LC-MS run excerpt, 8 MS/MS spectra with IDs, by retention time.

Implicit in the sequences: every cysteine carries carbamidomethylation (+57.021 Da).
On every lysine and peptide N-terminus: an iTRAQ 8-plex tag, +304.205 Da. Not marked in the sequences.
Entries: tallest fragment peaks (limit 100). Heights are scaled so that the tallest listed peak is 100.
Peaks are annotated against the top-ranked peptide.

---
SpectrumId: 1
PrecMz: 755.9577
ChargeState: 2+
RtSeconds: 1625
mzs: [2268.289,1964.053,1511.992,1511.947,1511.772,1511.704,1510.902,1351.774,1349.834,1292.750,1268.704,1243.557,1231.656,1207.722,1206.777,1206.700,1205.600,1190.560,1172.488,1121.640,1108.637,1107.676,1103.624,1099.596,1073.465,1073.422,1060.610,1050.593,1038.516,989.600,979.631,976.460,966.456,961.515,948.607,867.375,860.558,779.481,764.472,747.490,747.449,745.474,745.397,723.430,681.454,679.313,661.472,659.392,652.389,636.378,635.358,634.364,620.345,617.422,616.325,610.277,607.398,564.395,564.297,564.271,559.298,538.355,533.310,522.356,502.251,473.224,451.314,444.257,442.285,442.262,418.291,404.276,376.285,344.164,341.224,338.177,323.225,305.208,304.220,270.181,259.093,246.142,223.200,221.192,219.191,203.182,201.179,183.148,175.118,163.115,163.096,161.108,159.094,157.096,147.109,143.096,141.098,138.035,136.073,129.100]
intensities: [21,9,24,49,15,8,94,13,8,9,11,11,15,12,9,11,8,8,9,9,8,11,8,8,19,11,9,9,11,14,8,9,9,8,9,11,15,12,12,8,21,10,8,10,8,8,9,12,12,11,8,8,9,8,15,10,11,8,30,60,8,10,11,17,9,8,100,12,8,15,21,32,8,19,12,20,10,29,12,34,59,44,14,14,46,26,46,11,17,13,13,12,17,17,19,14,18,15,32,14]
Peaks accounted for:
- cleaved tag, 305.208
- a1, 376.285
- b1, 404.276
- y1, 451.314
- y2, 522.356
- b2, 533.310
- b3, 634.364
- b4, 747.449
- y4, 764.472
- b6, 989.600
- b7, 1060.610
- y7, 1107.676
Match: VETILEAK
ID confidence: very likely
Alternative assignments: none

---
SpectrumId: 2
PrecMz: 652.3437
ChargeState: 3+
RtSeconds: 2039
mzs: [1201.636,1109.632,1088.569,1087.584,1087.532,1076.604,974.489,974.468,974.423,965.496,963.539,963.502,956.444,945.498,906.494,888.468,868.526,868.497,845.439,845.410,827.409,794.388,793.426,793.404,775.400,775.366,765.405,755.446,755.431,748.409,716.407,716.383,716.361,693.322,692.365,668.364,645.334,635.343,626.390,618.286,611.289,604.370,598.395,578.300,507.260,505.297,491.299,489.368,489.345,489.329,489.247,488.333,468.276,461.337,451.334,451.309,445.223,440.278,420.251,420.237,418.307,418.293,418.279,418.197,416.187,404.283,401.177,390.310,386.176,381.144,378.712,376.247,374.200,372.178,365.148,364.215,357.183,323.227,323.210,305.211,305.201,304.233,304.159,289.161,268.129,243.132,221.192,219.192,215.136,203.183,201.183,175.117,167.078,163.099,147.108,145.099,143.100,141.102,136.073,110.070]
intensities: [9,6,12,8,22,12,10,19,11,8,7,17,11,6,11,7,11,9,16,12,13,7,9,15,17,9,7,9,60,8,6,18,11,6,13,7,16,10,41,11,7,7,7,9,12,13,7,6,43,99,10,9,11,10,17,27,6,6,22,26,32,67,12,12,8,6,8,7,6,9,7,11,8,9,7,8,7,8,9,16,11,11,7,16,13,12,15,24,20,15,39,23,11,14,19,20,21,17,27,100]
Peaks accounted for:
- imm. H, 110.070
- y1, 175.117
- y2, 289.161
- cleaved tag, 305.211
- internal LEE, 372.178
- y3-NH3, 401.177
- y3, 418.197
- b1, 418.293
- a2, 461.337
- b2, 489.329
- b6^2, 491.299
- a3, 598.395
- b3, 626.390
- y5, 645.334
- y6, 716.361
- b4, 755.431
- y7-H2O, 827.409
- y7, 845.410
- b5, 868.526
- y8-H2O, 956.444
- y8, 974.468
- y9, 1087.532
Match: LAHEILEEANLENR
ID confidence: near certain
Alternative assignments: none

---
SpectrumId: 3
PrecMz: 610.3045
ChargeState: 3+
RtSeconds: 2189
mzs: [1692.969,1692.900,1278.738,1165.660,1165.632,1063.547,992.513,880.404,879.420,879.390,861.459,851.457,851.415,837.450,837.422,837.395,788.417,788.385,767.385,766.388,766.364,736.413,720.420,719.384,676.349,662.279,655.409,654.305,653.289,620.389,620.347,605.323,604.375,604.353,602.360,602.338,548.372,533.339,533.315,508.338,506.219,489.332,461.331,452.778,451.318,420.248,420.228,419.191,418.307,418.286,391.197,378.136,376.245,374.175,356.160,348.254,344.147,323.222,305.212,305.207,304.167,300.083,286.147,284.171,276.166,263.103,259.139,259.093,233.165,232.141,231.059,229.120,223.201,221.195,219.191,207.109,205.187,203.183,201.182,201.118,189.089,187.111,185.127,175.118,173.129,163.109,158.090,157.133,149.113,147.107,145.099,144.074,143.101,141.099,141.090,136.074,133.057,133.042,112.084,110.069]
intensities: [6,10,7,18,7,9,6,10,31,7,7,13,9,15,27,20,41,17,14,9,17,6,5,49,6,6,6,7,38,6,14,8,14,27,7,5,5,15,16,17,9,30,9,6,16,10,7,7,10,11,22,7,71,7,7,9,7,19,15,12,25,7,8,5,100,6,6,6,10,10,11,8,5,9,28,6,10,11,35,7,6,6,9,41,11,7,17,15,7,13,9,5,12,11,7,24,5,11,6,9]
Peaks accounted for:
- imm. C(cam), 133.042
- y1-NH3, 158.090
- y1, 175.118
- y2-NH3, 259.139
- y2, 276.166
- cleaved tag, 305.212
- internal LDD, 344.147
- a1, 348.254
- b1, 376.245
- y3, 391.197
- a2, 461.331
- b2, 489.332
- y4, 506.219
- b3, 604.353
- y5, 653.289
- y11-NH3^2, 662.279
- b4, 719.384
- y6, 766.364
- y7, 837.422
- b5, 879.420
- b6, 992.513
- b7, 1063.547
Match: ALDDCIALFDDTR
ID confidence: near certain
Alternative assignments: none

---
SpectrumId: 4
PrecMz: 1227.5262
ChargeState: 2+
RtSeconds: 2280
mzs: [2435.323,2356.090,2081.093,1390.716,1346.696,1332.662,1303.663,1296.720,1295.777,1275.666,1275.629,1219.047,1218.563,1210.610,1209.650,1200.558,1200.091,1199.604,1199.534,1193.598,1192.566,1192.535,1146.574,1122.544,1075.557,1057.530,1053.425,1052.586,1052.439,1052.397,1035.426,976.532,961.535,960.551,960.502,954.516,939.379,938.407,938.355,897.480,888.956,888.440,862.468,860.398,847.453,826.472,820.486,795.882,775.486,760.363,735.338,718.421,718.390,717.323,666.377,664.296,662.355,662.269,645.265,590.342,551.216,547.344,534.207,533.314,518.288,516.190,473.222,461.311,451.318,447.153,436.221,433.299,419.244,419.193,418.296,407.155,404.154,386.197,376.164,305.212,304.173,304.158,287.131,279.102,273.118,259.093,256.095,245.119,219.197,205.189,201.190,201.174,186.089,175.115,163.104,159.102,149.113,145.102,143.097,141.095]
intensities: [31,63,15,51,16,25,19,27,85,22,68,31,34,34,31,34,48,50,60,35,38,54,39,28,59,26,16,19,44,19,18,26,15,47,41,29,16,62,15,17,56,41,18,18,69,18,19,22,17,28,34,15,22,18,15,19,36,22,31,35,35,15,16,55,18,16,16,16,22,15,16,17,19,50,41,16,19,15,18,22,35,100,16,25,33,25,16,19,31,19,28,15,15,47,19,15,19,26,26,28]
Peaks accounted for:
- y2, 279.102
- cleaved tag, 305.212
- y3, 407.155
- y4-NH3, 447.153
- b2, 461.311
- y5, 551.216
- b3, 590.342
- y6, 664.296
- y7-H2O, 717.323
- b4, 718.390
- y7, 735.338
- b5, 847.453
- b7-H2O, 1057.530
- b7, 1075.557
- b8, 1146.574
- prec-H2O^2, 1218.563
- prec-NH3^2, 1219.047
- b9, 1275.629
Match: GVEQELDAEDEAEALSGQME
ID confidence: near certain
Alternative assignments: none

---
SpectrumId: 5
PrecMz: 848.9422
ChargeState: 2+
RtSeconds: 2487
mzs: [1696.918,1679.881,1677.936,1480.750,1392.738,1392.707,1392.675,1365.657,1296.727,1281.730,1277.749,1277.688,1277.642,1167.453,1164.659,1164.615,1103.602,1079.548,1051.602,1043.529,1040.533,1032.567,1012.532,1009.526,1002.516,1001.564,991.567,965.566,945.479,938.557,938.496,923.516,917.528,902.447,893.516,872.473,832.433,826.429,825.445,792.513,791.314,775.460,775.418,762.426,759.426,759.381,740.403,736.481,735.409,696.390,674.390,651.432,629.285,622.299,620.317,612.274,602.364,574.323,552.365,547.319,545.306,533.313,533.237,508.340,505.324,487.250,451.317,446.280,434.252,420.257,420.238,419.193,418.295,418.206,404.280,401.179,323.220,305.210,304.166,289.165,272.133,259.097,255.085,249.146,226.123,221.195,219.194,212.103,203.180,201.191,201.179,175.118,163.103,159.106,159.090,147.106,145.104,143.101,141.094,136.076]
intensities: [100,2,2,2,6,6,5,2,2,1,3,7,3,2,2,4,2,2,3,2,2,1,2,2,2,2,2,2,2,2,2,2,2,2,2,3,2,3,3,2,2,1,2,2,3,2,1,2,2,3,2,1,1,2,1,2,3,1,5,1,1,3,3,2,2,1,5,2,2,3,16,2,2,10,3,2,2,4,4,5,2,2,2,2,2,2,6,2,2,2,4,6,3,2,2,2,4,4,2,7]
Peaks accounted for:
- imm. Y, 136.076
- y1, 175.118
- y2-NH3, 272.133
- y2, 289.165
- y3-NH3, 401.179
- y3, 418.206
- b1, 420.238
- a2, 505.324
- y4, 533.237
- b2, 533.313
- y5-NH3, 629.285
- b3, 696.390
- b4, 825.445
- y7, 872.473
- b5, 938.496
- b6, 1051.602
- b7, 1164.659
- y10, 1277.688
- prec, 1696.918
Match: DLYEILLDENR
ID confidence: near certain
Alternative assignments: none

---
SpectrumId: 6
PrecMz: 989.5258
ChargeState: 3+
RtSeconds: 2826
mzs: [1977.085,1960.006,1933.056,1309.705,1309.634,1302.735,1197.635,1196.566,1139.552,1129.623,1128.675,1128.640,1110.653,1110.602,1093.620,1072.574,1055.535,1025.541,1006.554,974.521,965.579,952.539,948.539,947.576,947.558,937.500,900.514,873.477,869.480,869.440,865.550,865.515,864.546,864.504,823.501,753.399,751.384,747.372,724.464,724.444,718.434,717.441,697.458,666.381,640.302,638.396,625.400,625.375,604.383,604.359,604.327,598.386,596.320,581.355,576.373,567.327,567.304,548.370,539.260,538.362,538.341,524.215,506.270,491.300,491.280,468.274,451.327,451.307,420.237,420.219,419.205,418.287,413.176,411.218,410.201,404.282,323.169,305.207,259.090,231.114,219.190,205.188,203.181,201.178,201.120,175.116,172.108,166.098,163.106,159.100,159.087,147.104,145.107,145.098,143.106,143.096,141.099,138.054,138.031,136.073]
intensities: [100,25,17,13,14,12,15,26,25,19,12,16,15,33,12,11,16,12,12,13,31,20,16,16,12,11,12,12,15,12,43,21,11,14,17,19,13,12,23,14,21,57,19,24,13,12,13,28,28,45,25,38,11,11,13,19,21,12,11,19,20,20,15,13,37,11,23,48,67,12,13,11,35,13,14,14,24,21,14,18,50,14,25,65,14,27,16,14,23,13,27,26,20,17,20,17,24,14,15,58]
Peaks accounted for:
- imm. Y, 136.073
- internal PPAG, 323.169
- internal PPAGS, 410.201
- b1, 420.237
- b2, 491.280
- y2, 538.341
- a3, 576.373
- b3, 604.359
- y3, 625.375
- b4, 717.441
- y4, 724.444
- b5, 864.504
- b6-H2O, 947.558
- b6, 965.579
- b7-H2O, 1110.602
- b7, 1128.640
Match: DAILFTYPPAGSFTSTGLVVSSK
ID confidence: very likely
Alternative assignments: none

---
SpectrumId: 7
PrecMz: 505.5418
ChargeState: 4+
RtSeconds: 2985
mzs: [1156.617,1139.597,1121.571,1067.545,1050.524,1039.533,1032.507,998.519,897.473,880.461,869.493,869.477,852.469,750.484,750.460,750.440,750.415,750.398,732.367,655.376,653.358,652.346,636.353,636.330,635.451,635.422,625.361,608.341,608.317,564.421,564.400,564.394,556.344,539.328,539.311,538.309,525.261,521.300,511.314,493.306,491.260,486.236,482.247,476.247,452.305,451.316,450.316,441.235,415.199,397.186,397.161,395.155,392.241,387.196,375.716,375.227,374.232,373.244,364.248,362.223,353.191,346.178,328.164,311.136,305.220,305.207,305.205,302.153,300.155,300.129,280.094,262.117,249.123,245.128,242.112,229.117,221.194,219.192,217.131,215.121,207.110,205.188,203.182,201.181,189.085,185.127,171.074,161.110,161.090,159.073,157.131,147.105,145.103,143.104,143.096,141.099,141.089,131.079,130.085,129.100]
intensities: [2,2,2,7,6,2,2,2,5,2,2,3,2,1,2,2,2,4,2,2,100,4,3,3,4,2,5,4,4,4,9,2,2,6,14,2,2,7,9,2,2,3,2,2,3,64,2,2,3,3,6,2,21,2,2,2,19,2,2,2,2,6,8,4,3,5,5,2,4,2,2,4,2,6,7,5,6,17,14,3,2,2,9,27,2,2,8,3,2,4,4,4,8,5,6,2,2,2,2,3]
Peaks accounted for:
- internal AL-CO, 157.131
- internal TS-CO, 161.090
- internal TS-H2O, 171.074
- internal AL, 185.127
- internal TS, 189.085
- internal PF-CO, 217.131
- internal LD, 229.117
- internal PF, 245.128
- internal FT, 249.123
- internal FN, 262.117
- internal ALD, 300.155
- a1, 364.248
- b1, 392.241
- y1, 451.316
- y7^2, 511.314
- b2-H2O, 521.300
- b2, 539.311
- y2, 564.400
- a3, 625.361
- y3, 635.451
- b3-NH3, 636.330
- b3, 653.358
- b4, 750.415
- y4, 750.460
- a5, 869.477
- b5-NH3, 880.461
- b5, 897.473
- b6, 998.519
- b7-H2O, 1067.545
- b8, 1156.617
Match: SFNPFTSALDALK
ID confidence: near certain
Alternative assignments: none

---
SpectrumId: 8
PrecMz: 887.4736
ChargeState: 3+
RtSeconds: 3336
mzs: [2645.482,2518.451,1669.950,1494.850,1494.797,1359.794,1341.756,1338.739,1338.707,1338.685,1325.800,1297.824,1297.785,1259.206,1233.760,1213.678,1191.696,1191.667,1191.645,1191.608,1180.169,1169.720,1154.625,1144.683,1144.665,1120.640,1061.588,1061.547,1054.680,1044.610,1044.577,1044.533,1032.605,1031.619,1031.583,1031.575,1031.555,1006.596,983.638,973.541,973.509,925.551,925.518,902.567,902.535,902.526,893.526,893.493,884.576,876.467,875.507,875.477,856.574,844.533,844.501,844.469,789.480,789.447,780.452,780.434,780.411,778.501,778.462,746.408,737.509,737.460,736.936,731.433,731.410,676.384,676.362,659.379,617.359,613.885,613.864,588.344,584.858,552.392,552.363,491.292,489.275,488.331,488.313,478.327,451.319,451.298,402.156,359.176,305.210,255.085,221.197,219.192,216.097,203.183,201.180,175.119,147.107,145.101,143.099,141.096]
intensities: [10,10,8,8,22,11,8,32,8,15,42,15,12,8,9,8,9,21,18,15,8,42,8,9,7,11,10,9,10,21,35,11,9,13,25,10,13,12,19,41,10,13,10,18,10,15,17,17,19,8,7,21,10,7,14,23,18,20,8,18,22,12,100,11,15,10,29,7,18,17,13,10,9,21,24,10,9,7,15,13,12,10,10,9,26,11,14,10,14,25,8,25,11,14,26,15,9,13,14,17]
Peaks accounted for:
- cleaved tag, 305.210
- y1, 451.319
- b1, 491.292
- y2, 552.363
- b4, 676.362
- y4, 778.462
- b5, 789.447
- b6, 902.535
- y5, 925.518
- b7, 1031.583
- b8, 1144.665
- y7, 1154.625
- b9-H2O, 1213.678
- b10-H2O, 1341.756
Match: WGGALLELSQFQTFPETK
ID confidence: near certain
Alternative assignments: none

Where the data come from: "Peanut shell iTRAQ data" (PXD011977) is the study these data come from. Source organism: Arachis hypogaea. The sample: run type: fraction series; material: shell; extract: high-pH reversed-phase peptide fraction; itraq channels: mixed treatment conditions. Digestion was done with trypsin. Instrument used: TripleTOF 5600.